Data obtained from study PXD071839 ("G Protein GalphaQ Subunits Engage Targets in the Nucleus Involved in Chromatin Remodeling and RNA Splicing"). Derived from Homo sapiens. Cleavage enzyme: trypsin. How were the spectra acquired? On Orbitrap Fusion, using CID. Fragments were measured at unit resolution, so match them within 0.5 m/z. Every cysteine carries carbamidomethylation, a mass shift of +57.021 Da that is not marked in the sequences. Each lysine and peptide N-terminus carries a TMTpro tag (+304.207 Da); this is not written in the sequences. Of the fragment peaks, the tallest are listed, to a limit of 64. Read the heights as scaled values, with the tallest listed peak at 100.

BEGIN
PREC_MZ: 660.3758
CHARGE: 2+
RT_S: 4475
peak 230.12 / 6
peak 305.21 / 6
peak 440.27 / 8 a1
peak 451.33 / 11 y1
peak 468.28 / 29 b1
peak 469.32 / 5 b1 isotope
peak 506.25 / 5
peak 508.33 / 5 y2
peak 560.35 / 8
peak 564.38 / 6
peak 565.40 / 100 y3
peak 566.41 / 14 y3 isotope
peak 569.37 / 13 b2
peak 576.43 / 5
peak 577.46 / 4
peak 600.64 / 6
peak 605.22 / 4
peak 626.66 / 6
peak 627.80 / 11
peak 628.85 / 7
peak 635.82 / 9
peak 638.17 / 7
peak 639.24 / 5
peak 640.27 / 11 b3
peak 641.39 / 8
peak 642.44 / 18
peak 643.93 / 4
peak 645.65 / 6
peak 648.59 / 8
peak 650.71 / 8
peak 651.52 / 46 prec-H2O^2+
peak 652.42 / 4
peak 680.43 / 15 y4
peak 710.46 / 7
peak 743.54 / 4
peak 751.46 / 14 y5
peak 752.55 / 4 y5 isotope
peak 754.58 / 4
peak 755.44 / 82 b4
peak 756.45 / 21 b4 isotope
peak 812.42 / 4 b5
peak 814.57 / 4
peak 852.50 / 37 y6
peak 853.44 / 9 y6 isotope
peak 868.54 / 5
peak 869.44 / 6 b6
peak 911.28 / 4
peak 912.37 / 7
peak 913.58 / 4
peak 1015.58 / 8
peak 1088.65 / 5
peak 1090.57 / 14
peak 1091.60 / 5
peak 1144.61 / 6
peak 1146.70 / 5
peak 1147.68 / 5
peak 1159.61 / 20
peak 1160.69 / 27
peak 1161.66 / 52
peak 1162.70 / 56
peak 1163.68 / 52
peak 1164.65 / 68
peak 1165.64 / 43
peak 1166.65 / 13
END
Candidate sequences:
1. YTADGGK (prob. 0.99)
Mods: only the fixed ones; Calculated mass: 1318.7378 Da; Share of listed intensity explained: 43%; Bonds covered: 6 of 6; Source protein: Lipocalin-1 (LCN1, P31025); Position in protein: 95-101; Measured neutral mass: 1318.737 Da; Order not fixed by the main ion series: none